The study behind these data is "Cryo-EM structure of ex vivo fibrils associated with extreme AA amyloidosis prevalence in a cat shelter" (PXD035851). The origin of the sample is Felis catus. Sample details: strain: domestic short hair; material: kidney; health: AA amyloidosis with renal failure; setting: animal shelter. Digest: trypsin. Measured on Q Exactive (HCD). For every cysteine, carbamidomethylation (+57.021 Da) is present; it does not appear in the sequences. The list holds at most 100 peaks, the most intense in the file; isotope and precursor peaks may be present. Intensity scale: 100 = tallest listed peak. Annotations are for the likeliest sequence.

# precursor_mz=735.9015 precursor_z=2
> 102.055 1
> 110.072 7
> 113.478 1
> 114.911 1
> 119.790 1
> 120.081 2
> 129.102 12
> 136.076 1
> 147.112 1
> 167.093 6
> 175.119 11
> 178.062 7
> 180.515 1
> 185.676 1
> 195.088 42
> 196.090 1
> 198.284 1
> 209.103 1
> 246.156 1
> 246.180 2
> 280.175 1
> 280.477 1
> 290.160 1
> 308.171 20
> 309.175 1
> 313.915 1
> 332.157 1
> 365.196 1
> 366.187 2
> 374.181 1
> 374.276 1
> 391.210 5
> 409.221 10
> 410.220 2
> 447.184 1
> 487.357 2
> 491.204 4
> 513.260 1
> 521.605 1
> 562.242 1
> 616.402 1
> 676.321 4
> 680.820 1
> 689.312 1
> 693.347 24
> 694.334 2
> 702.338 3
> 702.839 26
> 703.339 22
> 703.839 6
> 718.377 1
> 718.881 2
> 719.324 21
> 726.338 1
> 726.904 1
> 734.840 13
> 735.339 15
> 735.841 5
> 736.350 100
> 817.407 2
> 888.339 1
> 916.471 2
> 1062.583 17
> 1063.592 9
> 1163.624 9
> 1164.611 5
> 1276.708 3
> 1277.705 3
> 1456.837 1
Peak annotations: 147.112 -> y1 +K; 246.180 -> y2 +V; 374.276 -> y3 +K; 487.357 -> y4 +L; 616.402 -> y5 +E; 1062.583 -> y9; 1163.624 -> y10 +T; 1276.708 -> y11 +L; 195.088 -> b2 +GH; 308.171 -> b3 +L; 409.221 -> b4 +T; 129.102 -> y1-H2O; 290.160 -> b3-H2O; 391.210 -> b4-H2O; 167.093 -> a2; 280.175 -> a3; 726.904 -> precursor-H2O²⁺; 447.184 -> int PYAD; 689.312 -> int PYADEL; 102.055 -> immonium E; 110.072 -> immonium H; 136.076 -> immonium Y; 196.090 -> b2 iso1; 309.175 -> b3 iso1; 410.220 -> b4 iso1; 1063.592 -> y9 iso1; 1277.705 -> y11 iso1
Suggested sequence: GHLTPYADELKVK
Probability: 0.99
Mods: none
Formula: C67H107N17O20
Intensity explained: 35%
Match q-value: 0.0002
Protein match: Apolipoprotein A-IV (APOA4, M3W955)
Protein's organism: Felis catus
Order taken from the database: G1-H2, P5-D8